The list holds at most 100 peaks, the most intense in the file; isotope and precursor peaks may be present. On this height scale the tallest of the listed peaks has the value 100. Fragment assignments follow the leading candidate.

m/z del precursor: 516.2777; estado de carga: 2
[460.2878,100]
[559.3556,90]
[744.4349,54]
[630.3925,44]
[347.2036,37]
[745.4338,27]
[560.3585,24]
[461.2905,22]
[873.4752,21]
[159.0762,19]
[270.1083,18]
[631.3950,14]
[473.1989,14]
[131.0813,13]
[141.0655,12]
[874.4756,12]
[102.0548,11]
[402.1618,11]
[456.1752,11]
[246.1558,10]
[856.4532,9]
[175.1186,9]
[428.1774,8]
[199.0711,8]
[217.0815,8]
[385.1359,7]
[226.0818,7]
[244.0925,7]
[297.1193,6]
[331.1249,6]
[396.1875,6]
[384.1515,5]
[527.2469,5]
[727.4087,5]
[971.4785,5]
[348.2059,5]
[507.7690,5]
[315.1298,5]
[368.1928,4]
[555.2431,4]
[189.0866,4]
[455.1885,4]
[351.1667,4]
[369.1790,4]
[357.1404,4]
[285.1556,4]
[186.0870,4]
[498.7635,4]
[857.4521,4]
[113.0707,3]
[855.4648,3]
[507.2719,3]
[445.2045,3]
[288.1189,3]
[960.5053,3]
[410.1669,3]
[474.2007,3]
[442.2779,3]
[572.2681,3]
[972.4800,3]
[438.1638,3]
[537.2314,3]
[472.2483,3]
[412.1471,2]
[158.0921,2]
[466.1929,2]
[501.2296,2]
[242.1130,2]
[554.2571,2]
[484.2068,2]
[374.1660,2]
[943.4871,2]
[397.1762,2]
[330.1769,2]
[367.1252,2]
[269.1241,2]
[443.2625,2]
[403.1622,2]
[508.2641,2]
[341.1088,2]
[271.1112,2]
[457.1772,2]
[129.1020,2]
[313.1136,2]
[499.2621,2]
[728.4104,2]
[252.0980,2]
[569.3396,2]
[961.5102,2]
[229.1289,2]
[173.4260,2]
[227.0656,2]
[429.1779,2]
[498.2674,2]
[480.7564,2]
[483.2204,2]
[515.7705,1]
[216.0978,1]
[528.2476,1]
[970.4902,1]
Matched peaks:
175.1186,y1
246.1558,y2
347.2036,y3
460.2878,y4
559.3556,y5
630.3925,y6
744.4349,y7
873.4752,y8
960.5053,y9
480.7564,y9 2+
159.0762,b2
288.1189,b3
402.1618,b4
473.1989,b5
572.2681,b6
158.0921,y1-NH3
229.1289,y2-NH3
330.1769,y3-NH3
442.2779,y4-H2O
443.2625,y4-NH3
727.4087,y7-NH3
855.4648,y8-H2O
856.4532,y8-NH3
943.4871,y9-NH3
472.2483,y9-NH3 2+
141.0655,b2-H2O
270.1083,b3-H2O
384.1515,b4-H2O
385.1359,b4-NH3
455.1885,b5-H2O
456.1752,b5-NH3
554.2571,b6-H2O
555.2431,b6-NH3
131.0813,a2
374.1660,a4
445.2045,a5
507.2719,p-H2O 2+
507.7690,p-NH3 2+
186.0870,int NA
189.0866,int SE-CO
199.0711,int SE-H2O
216.0978,int EN-CO
217.0815,int SE
226.0818,int EN-H2O
244.0925,int EN
285.1556,int NAV
297.1193,int ENA-H2O
313.1136,int SEN-H2O
315.1298,int ENA
331.1249,int SEN
102.0548,E immonium
271.1112,b3-H2O isotope
348.2059,y3 isotope
403.1622,b4 isotope
457.1772,b5-NH3 isotope
461.2905,y4 isotope
474.2007,b5 isotope
560.3585,y5 isotope
631.3950,y6 isotope
728.4104,y7-NH3 isotope
745.4338,y7 isotope
857.4521,y8-NH3 isotope
874.4756,y8 isotope
961.5102,y9 isotope
Plausible peptides:
- ASENAVLTAR: 99%
Modified residues: none; Chemical formula: C42H74N14O16; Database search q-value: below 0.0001; Species: [Clostridium] asparagiforme; Precursor neutral mass: 1030.541 Da

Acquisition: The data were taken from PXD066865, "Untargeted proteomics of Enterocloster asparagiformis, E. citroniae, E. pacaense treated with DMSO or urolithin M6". Conditions of this sample: material: cell lysate; treatment: vehicle (DMSO); time: 4 h. For digestion, trypsin was used. Instrument = Orbitrap Fusion.